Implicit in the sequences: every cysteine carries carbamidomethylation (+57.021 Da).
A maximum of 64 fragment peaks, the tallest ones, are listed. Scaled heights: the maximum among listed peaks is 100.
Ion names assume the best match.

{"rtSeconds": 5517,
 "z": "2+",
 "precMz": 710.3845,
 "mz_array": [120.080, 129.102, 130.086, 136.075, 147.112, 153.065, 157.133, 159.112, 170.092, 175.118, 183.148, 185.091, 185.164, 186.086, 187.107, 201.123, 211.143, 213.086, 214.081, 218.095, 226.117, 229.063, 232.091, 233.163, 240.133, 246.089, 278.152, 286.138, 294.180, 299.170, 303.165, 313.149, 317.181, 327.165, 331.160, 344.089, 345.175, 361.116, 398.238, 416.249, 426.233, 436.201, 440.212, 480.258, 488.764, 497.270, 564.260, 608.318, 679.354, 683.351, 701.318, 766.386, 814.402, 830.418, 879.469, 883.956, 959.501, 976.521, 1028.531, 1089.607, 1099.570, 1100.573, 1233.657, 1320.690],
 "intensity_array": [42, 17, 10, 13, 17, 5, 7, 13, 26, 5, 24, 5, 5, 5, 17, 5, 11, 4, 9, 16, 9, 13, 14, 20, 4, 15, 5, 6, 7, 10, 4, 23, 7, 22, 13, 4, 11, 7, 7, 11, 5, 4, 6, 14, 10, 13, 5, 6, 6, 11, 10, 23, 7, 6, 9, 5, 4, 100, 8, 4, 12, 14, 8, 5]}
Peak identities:
immonium F: 120.08
y1-H2O: 129.10
y1-NH3: 130.09
y1: 147.11
a2: 159.11
internal LP-CO: 183.15
b2: 187.11
internal SL: 201.12
internal LP: 211.14
internal SGS-H2O: 214.08
b3-H2O: 226.12
internal SGS: 232.09
y2: 294.18
a4: 303.17
b4-H2O: 313.15
b4: 331.16
internal SGSL: 345.18
b5-H2O: 426.23
y3: 480.26
y8^2: 488.76
internal PISAQ: 497.27
y4: 608.32
y5: 679.35
internal PISAQW: 683.35
y6: 766.39
y7: 879.47
y8-NH3: 959.50
y8: 976.52
y9: 1089.61
y11: 1233.66
y12: 1320.69
ID: VSGSLPISAQWFK
How sure: firm, 99%
Mods: none | Elemental formula: C67H102N16O18 | Order not shown by the fragments: G3-S4

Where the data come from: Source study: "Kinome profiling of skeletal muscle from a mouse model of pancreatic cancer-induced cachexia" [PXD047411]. The sample under study is from Mus musculus. Sample conditions: strain: C57BL/6J; material: quadriceps muscle; extract: multiplexed kinase inhibitor bead enrichment. Digestion protease: trypsin. Instrument: Q Exactive HF, HCD.